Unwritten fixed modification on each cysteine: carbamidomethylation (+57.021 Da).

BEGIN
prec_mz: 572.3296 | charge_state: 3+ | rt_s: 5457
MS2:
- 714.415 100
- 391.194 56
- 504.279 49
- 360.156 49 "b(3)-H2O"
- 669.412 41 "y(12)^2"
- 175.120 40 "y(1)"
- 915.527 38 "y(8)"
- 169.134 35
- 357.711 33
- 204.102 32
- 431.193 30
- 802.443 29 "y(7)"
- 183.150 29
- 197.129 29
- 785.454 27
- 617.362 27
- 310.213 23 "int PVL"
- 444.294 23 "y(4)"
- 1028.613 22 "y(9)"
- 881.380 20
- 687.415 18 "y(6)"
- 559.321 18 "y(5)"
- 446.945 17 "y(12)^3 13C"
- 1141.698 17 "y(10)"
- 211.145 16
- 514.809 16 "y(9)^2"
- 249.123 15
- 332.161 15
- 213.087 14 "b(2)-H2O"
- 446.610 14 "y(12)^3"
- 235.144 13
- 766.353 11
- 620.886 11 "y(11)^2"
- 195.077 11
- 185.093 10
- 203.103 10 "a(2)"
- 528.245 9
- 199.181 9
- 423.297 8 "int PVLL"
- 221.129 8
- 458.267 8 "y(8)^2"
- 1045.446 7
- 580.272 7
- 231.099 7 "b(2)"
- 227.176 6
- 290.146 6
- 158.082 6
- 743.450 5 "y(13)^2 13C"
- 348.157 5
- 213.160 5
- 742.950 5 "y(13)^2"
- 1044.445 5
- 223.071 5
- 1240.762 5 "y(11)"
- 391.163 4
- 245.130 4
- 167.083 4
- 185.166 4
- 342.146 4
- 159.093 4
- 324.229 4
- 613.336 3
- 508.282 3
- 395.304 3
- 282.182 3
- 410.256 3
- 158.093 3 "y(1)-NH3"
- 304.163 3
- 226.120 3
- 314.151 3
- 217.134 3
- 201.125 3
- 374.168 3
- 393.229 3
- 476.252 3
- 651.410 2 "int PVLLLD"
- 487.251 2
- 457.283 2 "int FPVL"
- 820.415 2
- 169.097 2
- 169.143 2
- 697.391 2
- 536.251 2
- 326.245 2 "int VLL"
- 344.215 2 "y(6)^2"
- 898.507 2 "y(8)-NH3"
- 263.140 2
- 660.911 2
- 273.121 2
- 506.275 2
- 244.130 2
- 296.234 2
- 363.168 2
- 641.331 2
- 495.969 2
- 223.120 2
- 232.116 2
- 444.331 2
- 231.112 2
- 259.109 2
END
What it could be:
* ETFPVLLLDKDGIVR: 0.99
Mods: none
Precursor mass error: +0.3 ppm
Share of listed intensity explained: 38%
Source protein: Photosystem II CP47 reaction center protein (psbB, P37255)
Residues: 364-378
Protein's organism: Chlamydomonas reinhardtii
Termini: one end was not made by the enzyme

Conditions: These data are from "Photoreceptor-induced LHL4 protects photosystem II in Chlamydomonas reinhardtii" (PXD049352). Species: Chlamydomonas reinhardtii. Enzyme: trypsin. Source instrument: Orbitrap Exploris 480.